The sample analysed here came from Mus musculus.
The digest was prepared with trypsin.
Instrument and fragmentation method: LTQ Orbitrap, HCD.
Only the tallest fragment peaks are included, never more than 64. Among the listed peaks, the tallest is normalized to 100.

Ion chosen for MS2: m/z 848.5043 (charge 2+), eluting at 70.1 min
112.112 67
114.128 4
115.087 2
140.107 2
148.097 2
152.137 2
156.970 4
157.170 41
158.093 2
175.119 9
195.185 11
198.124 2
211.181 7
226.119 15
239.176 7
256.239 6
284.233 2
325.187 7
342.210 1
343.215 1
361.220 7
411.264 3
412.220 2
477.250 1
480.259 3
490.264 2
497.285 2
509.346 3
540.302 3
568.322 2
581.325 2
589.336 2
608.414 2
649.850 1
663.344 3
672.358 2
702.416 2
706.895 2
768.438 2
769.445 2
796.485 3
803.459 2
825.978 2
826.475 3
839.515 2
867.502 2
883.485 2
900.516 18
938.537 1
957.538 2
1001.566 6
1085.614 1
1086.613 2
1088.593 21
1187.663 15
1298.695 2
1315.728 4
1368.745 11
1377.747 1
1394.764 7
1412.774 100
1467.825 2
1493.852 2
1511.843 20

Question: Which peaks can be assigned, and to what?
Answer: 175.119 -> y1 +R | 361.220 -> y3 +VS | 490.264 -> y4 +E | 589.336 -> y5 +V | 702.416 -> y6 +L | 803.459 -> y7 +T | 900.516 -> y8 +P | 1001.566 -> y9 +T | 1088.593 -> y10 +S | 1187.663 -> y11 +V | 1315.728 -> y12 +Q | 1412.774 -> y13 +P | 706.895 -> y13++ | 1511.843 -> y14 +V | 284.233 -> b2 +(me2)-K(me2)V | 509.346 -> b4 +PQ | 608.414 -> b5 +V | 796.485 -> b7 +ST | 158.093 -> y1-NH3 | 883.485 -> y8-NH3 | 1298.695 -> y12-NH3 | 649.850 -> y12-NH3++ | 1394.764 -> y13-H2O | 157.170 -> a1 | 256.239 -> a2 | 198.124 -> internal PQ-CO | 226.119 -> internal PQ | 325.187 -> internal VPQ | 411.264 -> internal PTLV | 412.220 -> internal PQVS | 540.302 -> internal PTLVE

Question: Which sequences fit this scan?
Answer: {"(me2)-K(me2)VPQVSTPTLVEVSR": 0.90}

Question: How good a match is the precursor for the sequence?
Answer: The calculated m/z is 848.5038, so the error is +0.6 ppm.

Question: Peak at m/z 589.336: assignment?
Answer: m/z 589.336 = y5; the last 5 residues (VEVSR), charge 1+.

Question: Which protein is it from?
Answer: Albumin (ALB, P02769, Bos taurus), residues 437 to 451; the same sequence is also encoded elsewhere (other genes: 1).